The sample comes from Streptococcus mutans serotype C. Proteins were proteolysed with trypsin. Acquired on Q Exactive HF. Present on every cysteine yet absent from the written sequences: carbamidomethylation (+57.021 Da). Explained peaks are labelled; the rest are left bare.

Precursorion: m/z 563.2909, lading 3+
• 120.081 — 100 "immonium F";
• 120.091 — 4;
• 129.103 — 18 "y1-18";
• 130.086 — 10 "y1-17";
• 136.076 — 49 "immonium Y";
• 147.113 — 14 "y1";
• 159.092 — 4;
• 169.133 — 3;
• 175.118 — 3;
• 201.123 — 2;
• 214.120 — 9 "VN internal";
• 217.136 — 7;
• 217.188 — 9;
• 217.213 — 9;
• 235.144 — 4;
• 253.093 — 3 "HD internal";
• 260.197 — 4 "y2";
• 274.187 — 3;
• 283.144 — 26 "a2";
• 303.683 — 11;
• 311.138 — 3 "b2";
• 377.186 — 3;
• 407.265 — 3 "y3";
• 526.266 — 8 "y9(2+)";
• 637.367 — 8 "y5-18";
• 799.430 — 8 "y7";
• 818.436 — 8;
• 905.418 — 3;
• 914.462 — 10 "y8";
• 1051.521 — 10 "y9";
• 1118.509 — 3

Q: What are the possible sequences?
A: FYVNLHDGSTFFLK
How sure: very likely, 90%

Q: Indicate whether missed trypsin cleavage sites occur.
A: No missed sites.